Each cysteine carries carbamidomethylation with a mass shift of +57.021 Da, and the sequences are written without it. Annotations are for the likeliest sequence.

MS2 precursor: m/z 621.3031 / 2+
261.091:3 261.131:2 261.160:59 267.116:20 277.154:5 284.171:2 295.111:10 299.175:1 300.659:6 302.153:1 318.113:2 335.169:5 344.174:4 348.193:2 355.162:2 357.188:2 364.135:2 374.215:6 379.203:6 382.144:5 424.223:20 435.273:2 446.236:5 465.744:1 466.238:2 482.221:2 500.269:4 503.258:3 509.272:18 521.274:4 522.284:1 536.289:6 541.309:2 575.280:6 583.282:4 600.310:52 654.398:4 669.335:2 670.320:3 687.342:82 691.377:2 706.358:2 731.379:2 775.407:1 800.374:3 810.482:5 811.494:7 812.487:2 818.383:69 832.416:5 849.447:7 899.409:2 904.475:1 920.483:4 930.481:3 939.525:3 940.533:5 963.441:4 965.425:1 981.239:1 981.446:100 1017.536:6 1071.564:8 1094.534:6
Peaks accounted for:
374.215	y3+
503.258	y4+
600.310	y5+
300.659	y5++
687.342	y6+
344.174	y6++
818.383	y7+
981.446	y8+
1094.534	y9+
261.160	b2+
424.223	b3+
357.188	y3-NH3+
583.282	y5-NH3+
669.335	y6-H2O+
670.320	y6-NH3+
335.169	y6-H2O++
800.374	y7-H2O+
963.441	y8-H2O+
482.221	y8-H2O++
267.116	int(YM-CO)
277.154	int(LY)
295.111	int(YM)
355.162	int(PEQ)
364.135	int(YMS-H2O)
382.144	int(YMS)
Likeliest peptide: FLYMSPEQAR (secure)
Mods: none
Chemical formula: C56H84N14O16S
Monoisotopic mass: 1240.5910 Da
Precursor mass error: +0.5 ppm
Matched intensity: 77%
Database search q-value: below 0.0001
Further peaks fit a co-eluting peptide: AVMEGVLSGLHK, charge 2, m/z 620.84; its peaks: y2+ 284.171, b3+ 302.153, y5+ 541.309, y6+ 654.398, y8+ 810.482, y9+ 939.525

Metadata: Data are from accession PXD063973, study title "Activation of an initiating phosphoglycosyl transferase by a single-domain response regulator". Derived from Myxococcus xanthus DK 1622. Conditions of this sample: strain: DK1622 background; material: cells. The digestion used trypsin. The instrument was Orbitrap Exploris 480, and the fragmentation method was HCD.